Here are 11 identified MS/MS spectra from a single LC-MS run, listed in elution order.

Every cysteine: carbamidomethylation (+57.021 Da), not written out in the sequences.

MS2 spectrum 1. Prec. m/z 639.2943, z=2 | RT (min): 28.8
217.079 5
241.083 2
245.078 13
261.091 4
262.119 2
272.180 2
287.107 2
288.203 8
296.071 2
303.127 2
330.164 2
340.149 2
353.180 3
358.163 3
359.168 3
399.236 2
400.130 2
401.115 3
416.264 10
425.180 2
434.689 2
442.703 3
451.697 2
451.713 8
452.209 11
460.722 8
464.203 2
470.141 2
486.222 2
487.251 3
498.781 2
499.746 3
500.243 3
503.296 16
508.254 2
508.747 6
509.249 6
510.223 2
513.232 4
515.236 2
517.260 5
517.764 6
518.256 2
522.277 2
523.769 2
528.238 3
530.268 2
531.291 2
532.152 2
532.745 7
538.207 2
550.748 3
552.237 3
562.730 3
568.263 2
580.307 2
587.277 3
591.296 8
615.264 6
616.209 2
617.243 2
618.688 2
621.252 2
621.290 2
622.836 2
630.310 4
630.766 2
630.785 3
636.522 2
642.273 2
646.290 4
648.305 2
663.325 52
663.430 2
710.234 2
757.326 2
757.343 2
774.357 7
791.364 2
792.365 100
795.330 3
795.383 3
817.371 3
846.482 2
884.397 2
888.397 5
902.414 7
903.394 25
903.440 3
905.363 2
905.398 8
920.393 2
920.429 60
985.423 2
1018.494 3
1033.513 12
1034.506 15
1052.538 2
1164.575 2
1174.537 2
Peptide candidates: {"DELQECSQLR": "99%"}
Molecular formula: C50H84N16O21S
Matched intensity: 64%
Fragment assignments: 792.365 [y6], 920.429 [y7], 663.325 [y5], 903.394 [y7-NH3], 503.296 [y4], 245.078 [b2], 1033.513 [y8], 452.209 [y7-NH3++], 416.264 [y3], 288.203 [y2], 460.722 [y7++], 451.713 [y7-H2O++], 902.414 [y7-H2O], 774.357 [y6-H2O], 509.249 [y8-NH3++ isotope], 517.764 [y8++ isotope], 508.747 [y8-NH3++], 615.264 [b5], 517.260 [y8++], 630.785 [parent-NH3++], 358.163 [b3], 486.222 [b4], 399.236 [y3-NH3], 340.149 [b3-H2O], 508.254 [y8-H2O++], 330.164 [a3]

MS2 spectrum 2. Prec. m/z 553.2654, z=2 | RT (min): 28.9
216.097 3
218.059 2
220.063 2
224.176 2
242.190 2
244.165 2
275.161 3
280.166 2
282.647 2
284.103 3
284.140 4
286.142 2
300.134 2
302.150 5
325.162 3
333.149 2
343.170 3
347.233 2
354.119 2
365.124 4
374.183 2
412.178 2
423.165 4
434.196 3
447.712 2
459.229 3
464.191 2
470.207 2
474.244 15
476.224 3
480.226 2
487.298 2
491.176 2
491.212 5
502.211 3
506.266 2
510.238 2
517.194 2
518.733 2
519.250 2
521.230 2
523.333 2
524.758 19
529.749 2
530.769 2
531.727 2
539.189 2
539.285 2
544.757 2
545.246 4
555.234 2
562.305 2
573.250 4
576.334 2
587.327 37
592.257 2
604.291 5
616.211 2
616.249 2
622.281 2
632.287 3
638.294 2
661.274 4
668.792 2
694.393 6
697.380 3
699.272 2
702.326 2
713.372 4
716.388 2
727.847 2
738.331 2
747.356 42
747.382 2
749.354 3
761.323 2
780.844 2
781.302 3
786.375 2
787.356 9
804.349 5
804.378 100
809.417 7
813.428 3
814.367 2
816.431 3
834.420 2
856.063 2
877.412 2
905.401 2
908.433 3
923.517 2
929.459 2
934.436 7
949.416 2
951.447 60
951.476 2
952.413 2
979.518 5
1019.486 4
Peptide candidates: {"GPFGCLNNAR": "99%"}
Molecular formula: C46H72N16O14S
Matched intensity: 59%
Fragment assignments: 804.378 [y7], 951.447 [y8], 747.356 [y6], 587.327 [y5], 524.758 [y9++], 474.244 [y4], 787.356 [y7-NH3], 302.150 [b3], 604.291 [a6], 284.140 [b3-H2O], 476.224 [y8++], 343.170 [y3-NH3], 502.211 [internal CLNN], 632.287 [b6], 544.757 [parent-NH3++], 218.059 [internal GC], 374.183 [y6++]

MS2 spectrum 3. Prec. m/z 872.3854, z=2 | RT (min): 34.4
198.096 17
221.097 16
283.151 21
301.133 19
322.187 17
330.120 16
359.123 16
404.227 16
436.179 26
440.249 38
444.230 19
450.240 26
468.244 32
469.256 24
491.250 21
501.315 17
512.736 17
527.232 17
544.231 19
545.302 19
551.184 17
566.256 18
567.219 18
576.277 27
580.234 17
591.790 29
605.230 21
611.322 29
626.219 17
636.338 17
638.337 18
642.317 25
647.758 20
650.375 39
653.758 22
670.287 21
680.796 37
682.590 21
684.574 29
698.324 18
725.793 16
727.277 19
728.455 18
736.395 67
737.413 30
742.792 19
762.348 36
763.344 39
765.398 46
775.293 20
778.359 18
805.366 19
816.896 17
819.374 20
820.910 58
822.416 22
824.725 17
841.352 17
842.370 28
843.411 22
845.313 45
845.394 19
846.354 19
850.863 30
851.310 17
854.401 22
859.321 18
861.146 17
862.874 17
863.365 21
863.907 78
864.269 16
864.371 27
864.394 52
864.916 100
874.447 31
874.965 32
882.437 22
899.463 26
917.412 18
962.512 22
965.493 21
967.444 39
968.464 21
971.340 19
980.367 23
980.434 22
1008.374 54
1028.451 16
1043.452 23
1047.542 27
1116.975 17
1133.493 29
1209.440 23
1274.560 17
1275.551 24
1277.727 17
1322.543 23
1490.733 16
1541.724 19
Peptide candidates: {"GYENEDHYSNIQFK": "90%"}
Molecular formula: C77H106N20O27
Matched intensity: 16%
Fragment assignments: 736.395 [y6], 1008.374 [b8], 845.313 [b7], 762.348 [y12++], 576.277 [y9++], 899.463 [y7], 450.240 [y7++], 1209.440 [b10], 1322.543 [b11], 882.437 [y7-NH3], 863.365 [parent-H2O++], 605.230 [b10++], 725.793 [b12++]

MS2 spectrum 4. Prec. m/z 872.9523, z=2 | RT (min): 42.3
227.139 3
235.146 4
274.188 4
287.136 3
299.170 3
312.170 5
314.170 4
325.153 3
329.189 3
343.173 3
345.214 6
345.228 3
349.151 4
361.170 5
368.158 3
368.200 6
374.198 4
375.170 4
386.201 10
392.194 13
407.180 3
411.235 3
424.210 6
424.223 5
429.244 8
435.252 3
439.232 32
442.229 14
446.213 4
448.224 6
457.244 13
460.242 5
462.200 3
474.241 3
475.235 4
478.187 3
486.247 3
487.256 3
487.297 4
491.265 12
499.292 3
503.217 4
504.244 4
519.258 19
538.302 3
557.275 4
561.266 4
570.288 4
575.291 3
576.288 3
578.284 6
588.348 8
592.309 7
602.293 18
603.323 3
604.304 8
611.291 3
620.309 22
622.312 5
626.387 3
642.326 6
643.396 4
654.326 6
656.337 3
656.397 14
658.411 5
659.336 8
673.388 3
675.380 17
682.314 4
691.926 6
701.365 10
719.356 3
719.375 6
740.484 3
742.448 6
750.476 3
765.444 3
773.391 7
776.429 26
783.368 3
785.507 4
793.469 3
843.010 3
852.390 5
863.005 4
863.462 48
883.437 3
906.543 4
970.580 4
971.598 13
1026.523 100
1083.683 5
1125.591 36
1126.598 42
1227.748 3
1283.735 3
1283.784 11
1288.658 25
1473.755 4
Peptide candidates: {"TVAGGAYVYSTSTAAAVR": "99%"}
Molecular formula: C76H121N21O26
Matched intensity: 55%
Fragment assignments: 1026.523 [y10], 863.462 [y9], 1126.598 [y11 isotope], 1125.591 [y11], 439.232 [b6-H2O], 776.429 [y8], 1288.658 [y12], 620.309 [b7], 602.293 [b7-H2O], 675.380 [y7], 457.244 [b6], 386.201 [b5], 701.365 [b8-H2O], 429.244 [a6], 588.348 [y6], 592.309 [a7], 719.375 [b8], 361.170 [internal TSTA], 349.151 [internal GGAY], 1473.755 [y15], 274.188 [y2], 487.297 [y5], 345.228 [y3]

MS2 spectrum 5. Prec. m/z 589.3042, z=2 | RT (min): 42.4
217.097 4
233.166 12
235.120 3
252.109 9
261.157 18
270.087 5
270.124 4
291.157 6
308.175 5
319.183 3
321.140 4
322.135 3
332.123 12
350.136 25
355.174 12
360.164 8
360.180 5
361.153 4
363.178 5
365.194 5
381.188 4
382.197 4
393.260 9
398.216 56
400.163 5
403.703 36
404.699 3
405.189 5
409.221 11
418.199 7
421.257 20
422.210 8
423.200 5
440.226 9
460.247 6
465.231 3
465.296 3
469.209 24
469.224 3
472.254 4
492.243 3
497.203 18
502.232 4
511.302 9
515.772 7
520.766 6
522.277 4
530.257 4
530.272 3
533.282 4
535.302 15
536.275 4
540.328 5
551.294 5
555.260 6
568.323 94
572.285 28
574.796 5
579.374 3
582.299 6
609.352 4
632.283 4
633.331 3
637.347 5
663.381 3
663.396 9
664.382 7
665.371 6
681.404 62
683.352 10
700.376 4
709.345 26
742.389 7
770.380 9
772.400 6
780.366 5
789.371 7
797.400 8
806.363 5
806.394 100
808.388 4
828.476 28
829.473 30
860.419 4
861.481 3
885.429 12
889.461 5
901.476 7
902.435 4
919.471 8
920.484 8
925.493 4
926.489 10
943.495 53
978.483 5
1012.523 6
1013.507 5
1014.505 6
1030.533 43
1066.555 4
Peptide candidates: {"FSDFLGLHNK": "99%"}
Molecular formula: C55H80N14O15
Matched intensity: 48%
Fragment assignments: 568.323 [y5], 681.404 [y6], 398.216 [y3], 943.495 [y8], 1030.533 [y9], 828.476 [y7], 350.136 [b3], 469.209 [a4], 421.257 [internal LGLH], 261.157 [y2], 497.203 [b4], 332.123 [b3-H2O], 926.489 [y8-NH3], 511.302 [y4], 252.109 [internal HN], 515.772 [y9++], 664.382 [y6-NH3], 1012.523 [y9-H2O], 1014.505 [y9-NH3 isotope], 1013.507 [y9-NH3], 365.194 [internal LHN], 551.294 [y5-NH3], 308.175 [internal GLH], 472.254 [y8++], 381.188 [y3-NH3], 925.493 [y8-H2O], 217.097 [b2-H2O], 322.135 [a3]

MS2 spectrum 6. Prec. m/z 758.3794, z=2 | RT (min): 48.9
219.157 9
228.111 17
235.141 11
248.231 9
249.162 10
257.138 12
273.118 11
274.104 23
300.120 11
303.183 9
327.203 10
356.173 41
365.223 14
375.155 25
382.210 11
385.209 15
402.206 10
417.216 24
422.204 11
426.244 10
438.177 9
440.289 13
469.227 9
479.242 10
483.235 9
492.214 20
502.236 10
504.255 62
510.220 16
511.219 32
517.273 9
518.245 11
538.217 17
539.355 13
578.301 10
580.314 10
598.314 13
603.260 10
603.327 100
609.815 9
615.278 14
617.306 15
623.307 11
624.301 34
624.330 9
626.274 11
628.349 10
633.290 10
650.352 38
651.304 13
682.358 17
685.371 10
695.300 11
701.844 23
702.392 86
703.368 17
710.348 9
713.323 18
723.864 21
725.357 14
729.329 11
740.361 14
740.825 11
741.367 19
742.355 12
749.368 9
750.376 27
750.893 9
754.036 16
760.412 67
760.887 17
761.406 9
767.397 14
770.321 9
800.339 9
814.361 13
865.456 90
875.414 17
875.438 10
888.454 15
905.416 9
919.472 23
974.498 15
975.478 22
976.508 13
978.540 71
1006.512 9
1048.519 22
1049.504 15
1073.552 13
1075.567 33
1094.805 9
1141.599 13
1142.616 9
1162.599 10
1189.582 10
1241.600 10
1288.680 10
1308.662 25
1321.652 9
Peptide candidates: {"TSEGYLYVVSNAGR": "99%"}
Molecular formula: C66H102N18O23
Matched intensity: 34%
Fragment assignments: 603.327 [y6], 865.456 [y8], 702.392 [y7], 978.540 [y9], 504.255 [y5], 375.155 [b4], 417.216 [y4], 274.104 [internal SEG], 538.217 [b5], 510.220 [a5], 651.304 [b6], 814.361 [b7], 1141.599 [y10], 300.120 [b3-H2O], 623.307 [a6], 273.118 [internal SNA], 685.371 [y7-NH3], 633.290 [b6-H2O], 749.368 [parent-H2O++], 303.183 [y3]
Likely co-fragmented peptide: IVNIVSGELNNAAAK (2+), giving 327.203 [b3], 440.289 [b4], 539.355 [b5], 974.498 [y10]

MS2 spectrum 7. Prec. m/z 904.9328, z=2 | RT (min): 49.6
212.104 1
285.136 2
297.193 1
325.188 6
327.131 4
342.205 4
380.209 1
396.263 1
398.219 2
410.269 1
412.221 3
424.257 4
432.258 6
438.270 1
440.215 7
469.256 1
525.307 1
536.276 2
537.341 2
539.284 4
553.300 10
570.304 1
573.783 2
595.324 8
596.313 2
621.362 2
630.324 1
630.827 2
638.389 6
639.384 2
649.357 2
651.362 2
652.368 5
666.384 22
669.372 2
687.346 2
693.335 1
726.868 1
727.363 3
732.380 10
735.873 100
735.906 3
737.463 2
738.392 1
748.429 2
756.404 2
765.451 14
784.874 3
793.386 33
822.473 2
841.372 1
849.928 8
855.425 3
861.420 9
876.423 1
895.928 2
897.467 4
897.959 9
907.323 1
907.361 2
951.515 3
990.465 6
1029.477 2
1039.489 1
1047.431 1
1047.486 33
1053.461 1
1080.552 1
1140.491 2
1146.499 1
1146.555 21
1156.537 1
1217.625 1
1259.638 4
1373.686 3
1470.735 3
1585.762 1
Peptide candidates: {"HFIATVSPDCIYEEK": "90%"}
Molecular formula: C81H121N19O26S
Matched intensity: 5%
Fragment assignments: 285.136 [b2], 669.372 [b6], 756.404 [b7], 651.362 [b6-H2O], 1140.491 [y9], 398.219 [b3], 895.928 [parent-H2O++], 570.304 [b5], 380.209 [b3-H2O], 738.392 [b7-H2O], 469.256 [b4], 1053.461 [y8], 841.372 [y6]

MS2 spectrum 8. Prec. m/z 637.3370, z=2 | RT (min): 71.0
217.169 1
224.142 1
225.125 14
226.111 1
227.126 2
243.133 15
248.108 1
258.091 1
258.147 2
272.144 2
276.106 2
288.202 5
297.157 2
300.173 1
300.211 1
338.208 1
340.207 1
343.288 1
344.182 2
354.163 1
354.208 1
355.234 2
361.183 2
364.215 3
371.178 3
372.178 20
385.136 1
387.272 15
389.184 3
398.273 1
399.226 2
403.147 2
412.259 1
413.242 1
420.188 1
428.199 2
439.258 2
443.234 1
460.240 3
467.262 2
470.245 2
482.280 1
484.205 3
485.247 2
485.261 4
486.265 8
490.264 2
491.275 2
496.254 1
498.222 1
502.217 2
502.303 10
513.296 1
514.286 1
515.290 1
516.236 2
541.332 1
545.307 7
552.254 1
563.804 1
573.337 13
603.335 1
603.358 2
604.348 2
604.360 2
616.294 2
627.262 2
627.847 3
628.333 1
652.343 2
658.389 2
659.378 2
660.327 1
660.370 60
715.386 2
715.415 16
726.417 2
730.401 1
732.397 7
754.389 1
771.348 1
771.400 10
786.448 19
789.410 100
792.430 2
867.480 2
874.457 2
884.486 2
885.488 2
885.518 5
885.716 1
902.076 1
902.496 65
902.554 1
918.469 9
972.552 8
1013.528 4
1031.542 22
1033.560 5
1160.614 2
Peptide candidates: {"(+42.01)-SLEIESADVIR": "99%"}
Molecular formula: C54H92N14O21
Matched intensity: 65%
Fragment assignments: 789.410 [y7], 902.496 [y8], 660.370 [y6], 1031.542 [y9], 372.178 [b3], 387.272 [y3], 243.133 [b2], 225.125 [b2-H2O], 573.337 [y5], 502.303 [y4], 771.400 [y7-H2O], 288.202 [y2], 485.261 [b4], 1013.528 [y9-H2O], 403.147 [internal ESAD], 885.488 [y8-H2O isotope], 884.486 [y8-H2O], 399.226 [internal ADVI], 344.182 [a3], 443.234 [y8-NH3++], 628.333 [parent-H2O++], 354.163 [b3-H2O], 563.804 [y10-H2O++]

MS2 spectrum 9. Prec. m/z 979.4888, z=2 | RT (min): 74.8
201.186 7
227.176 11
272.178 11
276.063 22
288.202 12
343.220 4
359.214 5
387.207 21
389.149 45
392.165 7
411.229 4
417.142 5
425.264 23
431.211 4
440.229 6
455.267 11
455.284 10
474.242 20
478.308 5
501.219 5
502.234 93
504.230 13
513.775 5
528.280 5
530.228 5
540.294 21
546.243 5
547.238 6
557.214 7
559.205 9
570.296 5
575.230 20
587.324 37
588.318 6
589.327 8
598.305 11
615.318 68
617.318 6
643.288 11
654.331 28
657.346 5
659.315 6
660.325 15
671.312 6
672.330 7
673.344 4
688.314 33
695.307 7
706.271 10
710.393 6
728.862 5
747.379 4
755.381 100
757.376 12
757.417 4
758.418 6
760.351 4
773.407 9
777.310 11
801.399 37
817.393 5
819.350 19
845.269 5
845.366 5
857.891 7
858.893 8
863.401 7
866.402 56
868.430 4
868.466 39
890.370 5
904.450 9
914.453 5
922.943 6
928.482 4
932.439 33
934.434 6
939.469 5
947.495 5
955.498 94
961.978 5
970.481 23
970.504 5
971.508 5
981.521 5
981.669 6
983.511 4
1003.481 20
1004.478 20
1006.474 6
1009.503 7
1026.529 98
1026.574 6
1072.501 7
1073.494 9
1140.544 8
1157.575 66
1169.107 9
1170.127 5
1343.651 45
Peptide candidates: {"ILCDLWMASITNDHIR": "99%"}
Molecular formula: C85H136N24O25S2
Matched intensity: 71%
Fragment assignments: 755.381 [y6], 1026.529 [y9], 955.498 [y8], 502.234 [b4], 615.318 [b5], 1157.575 [y10], 866.402 [y14++], 1343.651 [y11], 389.149 [internal LCD], 868.466 [y7], 801.399 [b6], 587.324 [a5], 932.439 [b7], 654.331 [y5], 425.264 [y3], 970.481 [parent-H2O++], 276.063 [internal CD], 540.294 [y4], 387.207 [b3], 1003.481 [b8], 1004.478 [b8 isotope], 474.242 [a4], 575.230 [internal CDLW], 288.202 [y2], 227.176 [b2], 773.407 [a6], 904.450 [a7], 1140.544 [y10-NH3], 857.891 [y14-NH3++], 1009.503 [y9-NH3], 672.330 [y11++], 1072.501 [b9-H2O], 922.943 [y15++], 546.243 [internal DLWM], 359.214 [a3], 513.775 [y9++], 431.211 [internal LWM]

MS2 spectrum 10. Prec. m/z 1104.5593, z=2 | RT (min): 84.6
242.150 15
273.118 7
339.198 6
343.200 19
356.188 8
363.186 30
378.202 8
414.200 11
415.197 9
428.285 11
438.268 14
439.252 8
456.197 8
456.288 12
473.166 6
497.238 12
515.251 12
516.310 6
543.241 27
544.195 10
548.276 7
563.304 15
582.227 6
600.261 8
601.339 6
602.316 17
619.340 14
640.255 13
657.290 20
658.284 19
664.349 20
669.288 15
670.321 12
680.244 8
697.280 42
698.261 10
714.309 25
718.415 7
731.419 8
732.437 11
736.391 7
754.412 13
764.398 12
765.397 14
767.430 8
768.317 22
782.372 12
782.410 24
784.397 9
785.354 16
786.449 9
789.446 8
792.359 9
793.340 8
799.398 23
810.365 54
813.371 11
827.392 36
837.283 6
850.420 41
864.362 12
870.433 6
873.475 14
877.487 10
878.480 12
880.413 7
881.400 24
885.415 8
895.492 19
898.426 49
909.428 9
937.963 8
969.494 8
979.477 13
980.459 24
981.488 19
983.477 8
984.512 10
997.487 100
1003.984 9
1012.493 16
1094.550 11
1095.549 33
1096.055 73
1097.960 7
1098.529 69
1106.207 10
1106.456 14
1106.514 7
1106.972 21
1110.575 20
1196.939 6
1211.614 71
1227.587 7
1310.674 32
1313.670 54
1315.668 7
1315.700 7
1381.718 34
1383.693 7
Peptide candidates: {"IANDENGLAALVFDSTTLTDK": "98%"}
Molecular formula: C95H154N24O36
Matched intensity: 34%
Fragment assignments: 1096.055 [parent-NH3++], 810.365 [b8-NH3], 898.426 [b9], 697.280 [b7-NH3], 827.392 [b8], 1381.718 [y13], 1095.549 [parent-H2O++], 1310.674 [y12], 363.186 [y3], 543.241 [b5], 714.309 [b7], 881.400 [b9-NH3], 799.398 [a8], 657.290 [b6], 1012.493 [y19++], 242.150 [internal GLA], 765.397 [y7], 640.255 [b6-NH3], 414.200 [b4], 1003.984 [y19-NH3++], 880.413 [y8], 870.433 [a9]

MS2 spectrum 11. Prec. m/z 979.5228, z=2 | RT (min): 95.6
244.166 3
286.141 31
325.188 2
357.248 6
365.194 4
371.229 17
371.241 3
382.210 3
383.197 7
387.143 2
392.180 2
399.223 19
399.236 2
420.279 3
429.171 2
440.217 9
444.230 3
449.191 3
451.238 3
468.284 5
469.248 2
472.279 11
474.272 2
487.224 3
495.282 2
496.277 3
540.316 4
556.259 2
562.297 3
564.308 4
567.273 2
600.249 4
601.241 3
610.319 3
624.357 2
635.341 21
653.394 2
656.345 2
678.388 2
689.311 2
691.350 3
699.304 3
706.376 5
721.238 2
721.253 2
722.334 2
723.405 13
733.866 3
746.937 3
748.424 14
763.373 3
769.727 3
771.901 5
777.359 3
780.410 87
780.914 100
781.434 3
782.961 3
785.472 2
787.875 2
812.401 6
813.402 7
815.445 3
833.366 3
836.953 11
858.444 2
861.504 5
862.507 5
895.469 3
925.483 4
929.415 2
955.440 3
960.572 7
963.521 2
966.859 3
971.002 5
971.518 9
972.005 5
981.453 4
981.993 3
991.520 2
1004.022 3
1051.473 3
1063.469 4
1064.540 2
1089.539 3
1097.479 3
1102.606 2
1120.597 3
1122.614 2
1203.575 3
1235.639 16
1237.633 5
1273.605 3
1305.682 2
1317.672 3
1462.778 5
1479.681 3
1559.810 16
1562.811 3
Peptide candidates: {"GIDIPNIDCVILYDLPK": "99%"}
Molecular formula: C89H144N20O27S
Matched intensity: 67%
Fragment assignments: 780.914 [y13++ isotope], 780.410 [y13++], 286.141 [b3], 635.341 [y5], 399.223 [b4], 371.229 [a4], 1559.810 [y13], 1235.639 [y10], 748.424 [y6], 723.405 [b7], 836.953 [y14++], 472.279 [y4], 440.217 [internal DIPN], 960.572 [y8], 357.248 [y3], 468.284 [a5], 1462.778 [y12], 971.002 [parent-NH3++], 861.504 [y7], 862.507 [y7 isotope], 706.376 [b7-NH3], 771.901 [y13-NH3++], 600.249 [internal PNIDC], 244.166 [y2], 1120.597 [y9], 610.319 [b6], 496.277 [b5], 325.188 [internal IPN], 1102.606 [y9-H2O], 392.180 [internal LYD], 1305.682 [b12-H2O]

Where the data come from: Sample origin: Adineta vaga. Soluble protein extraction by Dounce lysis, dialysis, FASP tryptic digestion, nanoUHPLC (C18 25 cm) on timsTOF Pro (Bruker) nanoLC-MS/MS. For digestion, trypsin was used. Spectrometer: timsTOF Pro.